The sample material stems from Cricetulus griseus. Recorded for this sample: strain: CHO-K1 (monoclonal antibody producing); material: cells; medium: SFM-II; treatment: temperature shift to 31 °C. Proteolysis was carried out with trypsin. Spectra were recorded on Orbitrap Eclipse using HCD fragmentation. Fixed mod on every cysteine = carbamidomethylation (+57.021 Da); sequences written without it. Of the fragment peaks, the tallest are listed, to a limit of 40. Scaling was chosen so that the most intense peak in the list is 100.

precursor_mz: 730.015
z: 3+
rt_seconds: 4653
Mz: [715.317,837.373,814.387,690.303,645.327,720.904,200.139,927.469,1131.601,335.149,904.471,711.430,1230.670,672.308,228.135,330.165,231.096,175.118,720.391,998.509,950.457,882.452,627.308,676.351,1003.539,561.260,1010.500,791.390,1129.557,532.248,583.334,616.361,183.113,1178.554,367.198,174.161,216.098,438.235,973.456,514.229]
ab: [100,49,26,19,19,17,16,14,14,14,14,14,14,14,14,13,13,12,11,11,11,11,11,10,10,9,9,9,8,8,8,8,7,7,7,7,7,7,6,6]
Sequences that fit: {"NTTAHFPIQNNLFEEQER": "99%"}
Formula: C95H142N28O32 | Matched intensity: 31% | Observed mass: 2187.023 Da | Residues whose order the peaks leave open: N1-T2, T3-F6, P7-I8, E15-E17
Interpreted peaks:
175.118  y1 +R
561.260  y4 +EQE
690.303  y5 +E
837.373  y6 +F
950.457  y7 +L
1178.554  y9 +NN
216.098  b2 +NT
672.308  b6
882.452  b8 +PI
1010.500  b9 +Q
676.351  b12(2+) +NNL
814.387  b14(2+) +FE
Another precursor seems to contribute: QVVGAVIDEGLTTR (2+, m/z 729.40): b2 228.135, y7 791.390, y8 904.471, y9 1003.539, y11 1131.601, y12 1230.670